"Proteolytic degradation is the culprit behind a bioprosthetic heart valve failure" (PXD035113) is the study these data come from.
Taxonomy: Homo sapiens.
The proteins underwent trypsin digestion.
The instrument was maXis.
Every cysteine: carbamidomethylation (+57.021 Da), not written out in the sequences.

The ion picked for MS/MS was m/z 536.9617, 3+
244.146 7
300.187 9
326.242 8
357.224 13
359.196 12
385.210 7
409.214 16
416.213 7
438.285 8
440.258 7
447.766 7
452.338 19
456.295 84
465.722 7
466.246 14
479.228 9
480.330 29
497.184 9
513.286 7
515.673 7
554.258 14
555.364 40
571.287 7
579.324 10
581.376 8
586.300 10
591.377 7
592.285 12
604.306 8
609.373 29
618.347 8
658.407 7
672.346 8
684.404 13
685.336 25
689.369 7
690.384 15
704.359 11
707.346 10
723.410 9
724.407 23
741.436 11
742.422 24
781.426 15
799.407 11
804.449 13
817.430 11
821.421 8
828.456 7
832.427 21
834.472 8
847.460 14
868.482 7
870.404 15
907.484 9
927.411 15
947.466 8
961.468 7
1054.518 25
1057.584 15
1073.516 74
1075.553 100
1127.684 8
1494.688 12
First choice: RIPIEDGSGEVVLS[Dehydrated]R
Match confidence: fairly confident
Next best: none found
Modified residues: dehydration on S14
Error: +0.1 ppm
Cleavages seen: 9 of 14
Order not fixed by the main ion series: R1-I4, L13-R15
What each peak is: y3 = 357.224, int(GEVV) = 385.210, y4-H2O = 438.285, a4 = 452.338, y4 = 456.295, b4 = 480.330, y5 = 555.364, a5 = 581.376, b5 = 609.373, y6 = 684.404, y7-H2O = 723.410, b6 = 724.407, y7 = 741.436, b7 = 781.426, y8 = 828.456, b10 = 1054.518